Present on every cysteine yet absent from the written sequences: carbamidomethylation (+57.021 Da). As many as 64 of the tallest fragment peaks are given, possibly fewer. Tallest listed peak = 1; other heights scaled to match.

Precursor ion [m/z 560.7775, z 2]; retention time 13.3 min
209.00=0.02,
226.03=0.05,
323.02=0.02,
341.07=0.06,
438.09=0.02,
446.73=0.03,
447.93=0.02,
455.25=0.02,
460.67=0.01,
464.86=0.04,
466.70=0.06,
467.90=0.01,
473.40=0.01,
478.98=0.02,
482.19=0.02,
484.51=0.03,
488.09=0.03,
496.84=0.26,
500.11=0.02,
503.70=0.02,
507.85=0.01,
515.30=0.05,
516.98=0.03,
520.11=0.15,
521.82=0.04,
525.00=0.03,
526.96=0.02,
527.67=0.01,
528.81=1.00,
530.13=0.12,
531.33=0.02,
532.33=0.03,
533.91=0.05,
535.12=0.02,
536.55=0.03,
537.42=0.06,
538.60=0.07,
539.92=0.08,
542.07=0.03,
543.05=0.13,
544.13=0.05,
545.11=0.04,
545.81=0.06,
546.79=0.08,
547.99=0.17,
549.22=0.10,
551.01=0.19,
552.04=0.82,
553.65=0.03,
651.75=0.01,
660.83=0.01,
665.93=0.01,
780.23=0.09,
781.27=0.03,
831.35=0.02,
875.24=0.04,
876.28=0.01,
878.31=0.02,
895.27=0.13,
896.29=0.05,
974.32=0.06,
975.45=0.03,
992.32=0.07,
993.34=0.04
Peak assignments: y(8) (780.23), y(9) +D (895.27), y(10) +P (992.32), y(10)²⁺ (496.84), b(2) +KP (226.03), b(3) +D (341.07), b(5) +GG (455.25), b(9) (875.24), b(2)-NH3 (209.00), b(5)-NH3 (438.09), p-H2O²⁺ (552.04), y(8) M+1 (781.27), b(9) M+1 (876.28), y(9) M+1 (896.29), y(10) M+1 (993.34)
Best match: KPDGGMAAM(ox)VK (confidence 0.70) / KPDGGM(ox)AAMVK (confidence 0.25)
Same sequence; the site is what is uncertain.
From protein: Basal-body rod modification protein FlgD (VC_2198, Q9KQ09)
Position in protein: 116-126
Taxon: Vibrio cholerae
Neutral mass: 1119.540 Da

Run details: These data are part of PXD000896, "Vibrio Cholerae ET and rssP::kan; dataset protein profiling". Species: Vibrio cholerae. Proteins were subjected to digestion with trypsin. Instrument | LTQ Orbitrap Velos. The fragment scans are low resolution (about ±0.5 m/z).